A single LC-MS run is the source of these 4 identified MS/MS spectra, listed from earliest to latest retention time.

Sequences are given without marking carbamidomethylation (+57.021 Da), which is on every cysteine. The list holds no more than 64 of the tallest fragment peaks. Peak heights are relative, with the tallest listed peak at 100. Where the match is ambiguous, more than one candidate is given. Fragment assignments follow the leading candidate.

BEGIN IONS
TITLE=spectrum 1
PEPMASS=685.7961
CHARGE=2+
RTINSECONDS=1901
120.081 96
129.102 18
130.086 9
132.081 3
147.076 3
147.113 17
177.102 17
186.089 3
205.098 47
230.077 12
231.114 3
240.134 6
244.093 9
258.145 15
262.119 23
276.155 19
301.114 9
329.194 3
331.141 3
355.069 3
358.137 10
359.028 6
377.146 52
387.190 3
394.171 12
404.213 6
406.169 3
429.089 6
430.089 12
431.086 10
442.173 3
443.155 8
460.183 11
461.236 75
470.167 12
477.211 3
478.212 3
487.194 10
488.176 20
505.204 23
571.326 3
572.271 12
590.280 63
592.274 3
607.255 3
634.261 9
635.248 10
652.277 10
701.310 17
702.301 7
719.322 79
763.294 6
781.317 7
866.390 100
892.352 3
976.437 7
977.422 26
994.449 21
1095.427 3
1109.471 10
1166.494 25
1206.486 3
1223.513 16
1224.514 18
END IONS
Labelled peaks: 120.081 (imm(F)); 129.102 (y1-H2O); 130.086 (y1-NH3); 147.113 (y1); 177.102 (a2); 186.089 (int. GQ); 205.098 (b2); 230.077 (int. GGD); 244.093 (int. DQ); 258.145 (y2-H2O); 262.119 (b3); 276.155 (y2); 301.114 (int. GDQ); 358.137 (int. GGDQ); 377.146 (b4); 387.190 (y3-NH3); 404.213 (y3); 461.236 (y4); 477.211 (a5); 487.194 (b5-H2O); 488.176 (b5-NH3); 505.204 (b5); 572.271 (y5-H2O); 590.280 (y5); 634.261 (b6-H2O); 635.248 (b6-NH3); 652.277 (b6); 701.310 (y6-H2O); 702.301 (y6-NH3); 719.322 (y6); 781.317 (b7); 866.390 (y7); 892.352 (b8-H2O); 976.437 (y8-H2O); 977.422 (y8-NH3); 994.449 (y8); 1109.471 (y9); 1166.494 (y10); 1223.513 (y11); 1224.514 (y11 iso1)
Shortlist:
#1 FGGDQFEEGQEK, probability 99%
Mods: none
Calculated monoisotopic mass: 1369.5786 Da
Mass error: -0.7 ppm
Intensity explained: 88%
Organism: Homo sapiens
Precursor neutral mass: 1369.578 Da

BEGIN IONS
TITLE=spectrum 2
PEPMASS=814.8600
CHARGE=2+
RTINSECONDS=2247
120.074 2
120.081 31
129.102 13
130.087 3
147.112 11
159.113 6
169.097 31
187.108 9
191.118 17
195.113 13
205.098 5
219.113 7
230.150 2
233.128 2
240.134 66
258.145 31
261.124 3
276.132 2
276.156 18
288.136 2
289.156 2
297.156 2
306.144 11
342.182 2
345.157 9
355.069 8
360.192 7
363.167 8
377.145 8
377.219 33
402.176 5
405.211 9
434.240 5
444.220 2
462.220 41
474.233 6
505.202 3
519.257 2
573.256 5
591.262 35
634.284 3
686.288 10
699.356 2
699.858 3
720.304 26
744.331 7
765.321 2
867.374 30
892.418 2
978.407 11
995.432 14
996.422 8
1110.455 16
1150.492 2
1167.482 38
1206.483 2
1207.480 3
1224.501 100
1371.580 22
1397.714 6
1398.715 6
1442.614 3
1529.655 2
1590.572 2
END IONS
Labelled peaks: 120.081 (imm(F)); 129.102 (y1-H2O); 130.087 (y1-NH3); 147.112 (y1); 159.113 (a2); 169.097 (b2-H2O); 187.108 (b2); 191.118 (int. AF-CO); 205.098 (int. FG); 219.113 (int. AF); 230.150 (a3); 240.134 (b3-H2O); 258.145 (b3); 276.132 (int. QF); 276.156 (y2); 288.136 (int. SAF-H2O); 306.144 (int. SAF); 363.167 (int. SAFG); 377.145 (int. FGGD); 377.219 (a4); 405.211 (b4); 444.220 (b5-H2O); 462.220 (y4); 519.257 (b6); 573.256 (y5-H2O); 591.262 (y5); 634.284 (b7); 686.288 (y12++); 720.304 (y6); 744.331 (b8-H2O); 765.321 (y14++); 867.374 (y7); 978.407 (y8-NH3); 995.432 (y8); 1110.455 (y9); 1167.482 (b11); 1207.480 (b12-NH3); 1224.501 (b12); 1371.580 (y12); 1442.614 (y13); 1529.655 (y14)
Shortlist:
#1 VSAFGGDQFEEGQ[Deamidated]EK, probability 99%
Mods: deamidation on Q13
Calculated monoisotopic mass: 1627.7002 Da
Mass error: +3.2 ppm
Intensity explained: 87%
Organism: Homo sapiens
Precursor neutral mass: 1627.705 Da

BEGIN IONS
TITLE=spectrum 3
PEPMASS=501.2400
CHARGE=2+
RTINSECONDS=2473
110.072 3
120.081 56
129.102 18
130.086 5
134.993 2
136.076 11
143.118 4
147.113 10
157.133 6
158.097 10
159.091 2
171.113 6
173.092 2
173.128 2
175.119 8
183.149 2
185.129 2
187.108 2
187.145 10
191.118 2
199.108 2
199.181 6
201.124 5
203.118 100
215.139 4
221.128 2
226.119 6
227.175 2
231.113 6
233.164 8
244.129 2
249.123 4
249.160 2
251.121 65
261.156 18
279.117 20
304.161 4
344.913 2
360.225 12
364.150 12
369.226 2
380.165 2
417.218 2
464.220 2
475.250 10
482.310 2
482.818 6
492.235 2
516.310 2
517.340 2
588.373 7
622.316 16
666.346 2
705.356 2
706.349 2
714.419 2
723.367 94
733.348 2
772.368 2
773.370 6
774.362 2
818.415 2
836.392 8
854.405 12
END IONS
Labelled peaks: 120.081 (imm(F)); 129.102 (y1-H2O); 130.086 (y1-NH3); 147.113 (y1); 221.128 (int. TF-CO); 231.113 (int. TF-H2O); 244.129 (y2-NH3); 249.123 (int. TF); 251.121 (a2); 261.156 (y2); 279.117 (b2); 360.225 (y3); 364.150 (int. TFD); 380.165 (b3); 475.250 (y4); 492.235 (precursor-H2O++); 622.316 (y5); 705.356 (y6-H2O); 706.349 (y6-NH3); 723.367 (y6); 836.392 (y7-H2O); 854.405 (y7)
Shortlist:
#1 FMTFDVNK, probability 99%
Mods: none
Calculated monoisotopic mass: 1000.4688 Da
Mass error: -3.3 ppm
Intensity explained: 60%
Organism: Homo sapiens
Precursor neutral mass: 1000.465 Da

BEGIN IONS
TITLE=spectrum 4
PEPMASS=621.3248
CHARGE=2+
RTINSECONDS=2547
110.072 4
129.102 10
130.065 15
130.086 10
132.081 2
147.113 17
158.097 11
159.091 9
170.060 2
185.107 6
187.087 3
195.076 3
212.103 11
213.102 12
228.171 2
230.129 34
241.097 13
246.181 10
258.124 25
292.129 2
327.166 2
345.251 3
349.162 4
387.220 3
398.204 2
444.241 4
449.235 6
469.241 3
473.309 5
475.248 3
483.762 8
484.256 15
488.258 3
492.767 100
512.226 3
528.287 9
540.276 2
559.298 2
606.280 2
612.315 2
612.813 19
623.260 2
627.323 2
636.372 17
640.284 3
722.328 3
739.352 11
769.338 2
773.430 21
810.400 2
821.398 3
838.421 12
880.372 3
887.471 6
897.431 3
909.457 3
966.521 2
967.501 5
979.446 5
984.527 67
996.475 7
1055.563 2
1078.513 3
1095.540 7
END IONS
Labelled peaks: 110.072 (imm(H)); 129.102 (y1-H2O); 130.086 (y1-NH3); 147.113 (y1); 159.091 (imm(W)); 212.103 (int. PN); 228.171 (y2-H2O); 230.129 (a2); 246.181 (y2); 258.124 (b2); 292.129 (int. YQ); 345.251 (y3); 349.162 (int. PNH); 387.220 (y6++); 444.241 (y7++); 473.309 (y4); 484.256 (y8-NH3++); 492.767 (y8++); 512.226 (int. PNHY); 528.287 (y9++); 606.280 (b5); 612.315 (precursor-H2O++); 612.813 (precursor-NH3++); 636.372 (y5); 640.284 (int. PNHYQ); 739.352 (int. PNHYQV); 769.338 (b6); 773.430 (y6); 880.372 (b7-NH3); 887.471 (y7); 967.501 (y8-NH3); 979.446 (b8-NH3); 984.527 (y8); 996.475 (b8); 1055.563 (y9); 1078.513 (b9-NH3); 1095.540 (b9)
Shortlist:
#1 WAPNHYQVVK, probability 99%
Mods: none
Calculated monoisotopic mass: 1240.6353 Da
Mass error: -0.2 ppm
Intensity explained: 78%
Organism: Homo sapiens
Precursor neutral mass: 1240.635 Da

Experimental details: The biological material was derived from Homo sapiens. Fragmentation: HCD.